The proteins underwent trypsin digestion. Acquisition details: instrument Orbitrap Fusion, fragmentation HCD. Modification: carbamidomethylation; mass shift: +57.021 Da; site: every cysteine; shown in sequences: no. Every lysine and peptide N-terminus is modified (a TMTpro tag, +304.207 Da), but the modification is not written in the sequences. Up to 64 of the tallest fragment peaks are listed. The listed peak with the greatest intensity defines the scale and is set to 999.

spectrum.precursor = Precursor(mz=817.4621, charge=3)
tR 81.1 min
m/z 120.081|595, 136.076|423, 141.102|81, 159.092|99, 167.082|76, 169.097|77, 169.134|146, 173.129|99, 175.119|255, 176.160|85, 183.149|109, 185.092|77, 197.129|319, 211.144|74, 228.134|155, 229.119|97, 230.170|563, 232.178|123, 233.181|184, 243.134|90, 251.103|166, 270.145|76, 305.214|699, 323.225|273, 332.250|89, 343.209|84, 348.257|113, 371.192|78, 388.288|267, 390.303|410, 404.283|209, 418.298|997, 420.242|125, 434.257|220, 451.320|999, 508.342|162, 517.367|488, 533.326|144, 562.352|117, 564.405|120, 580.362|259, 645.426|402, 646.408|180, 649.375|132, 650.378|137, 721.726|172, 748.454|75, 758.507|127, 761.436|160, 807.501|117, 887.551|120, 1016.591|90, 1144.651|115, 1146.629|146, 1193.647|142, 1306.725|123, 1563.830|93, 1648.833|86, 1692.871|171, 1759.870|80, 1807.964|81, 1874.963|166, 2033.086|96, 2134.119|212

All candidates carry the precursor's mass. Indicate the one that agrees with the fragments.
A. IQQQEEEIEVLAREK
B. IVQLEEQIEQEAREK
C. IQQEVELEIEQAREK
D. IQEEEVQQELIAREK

IVQLEEQIEQEAREK, choice B. Matching b and y ions: 5 for A, 15 for B, 7 for C and 5 for D.

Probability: 99%
Peak annotations:
* 305.214 = intact tag
* 371.192 = int. QLE
* 390.303 = a1+
* 418.298 = b1+
* 451.320 = y1+
* 517.367 = b2+
* 562.352 = y2-H2O+
* 580.362 = y2+
* 645.426 = b3+
* 758.507 = b4+
* 807.501 = y4+
* 887.551 = b5+
* 1016.591 = b6+
* 1144.651 = b7+
* 1193.647 = y7+
* 1306.725 = y8+
* 1563.830 = y10+
* 1692.871 = y11+
* 2033.086 = y14+